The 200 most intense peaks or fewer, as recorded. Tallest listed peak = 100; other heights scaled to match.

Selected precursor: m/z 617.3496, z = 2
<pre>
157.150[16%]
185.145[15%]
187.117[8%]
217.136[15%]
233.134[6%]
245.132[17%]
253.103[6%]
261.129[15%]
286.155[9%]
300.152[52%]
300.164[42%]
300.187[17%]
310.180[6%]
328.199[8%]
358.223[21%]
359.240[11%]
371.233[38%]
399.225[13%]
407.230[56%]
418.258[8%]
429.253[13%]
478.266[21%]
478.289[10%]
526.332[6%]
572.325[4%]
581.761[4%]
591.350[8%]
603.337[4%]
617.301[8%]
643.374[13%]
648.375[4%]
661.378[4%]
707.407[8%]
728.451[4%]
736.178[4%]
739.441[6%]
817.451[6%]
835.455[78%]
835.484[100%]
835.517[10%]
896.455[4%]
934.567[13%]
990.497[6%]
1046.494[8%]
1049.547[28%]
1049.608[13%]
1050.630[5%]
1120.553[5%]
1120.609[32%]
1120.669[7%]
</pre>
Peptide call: IADVPFLAPYK - 99%
Monoisotopic mass: 1232.6805 Da
Intensity explained: 52%
Bond coverage: 8 of 10
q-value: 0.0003
Neutral mass: 1232.685 Da
Order taken from the database: P5-F6, Y10-K11
Annotated peaks: int PF-CO 217.136, int PF 245.132, int PY 261.129, b3 300.152, y2 310.180, a4 371.233, b4 399.225, y3 407.230, int PFLA 429.253, y4 478.266, y5 591.350, y7 835.484, y8 934.567, y9 1049.547, y10 1120.609

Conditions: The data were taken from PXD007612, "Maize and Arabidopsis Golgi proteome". Organisms in this study: Arabidopsis thaliana and Zea mays. Protein cleavage by trypsin. Analysis was carried out on TripleTOF 5600.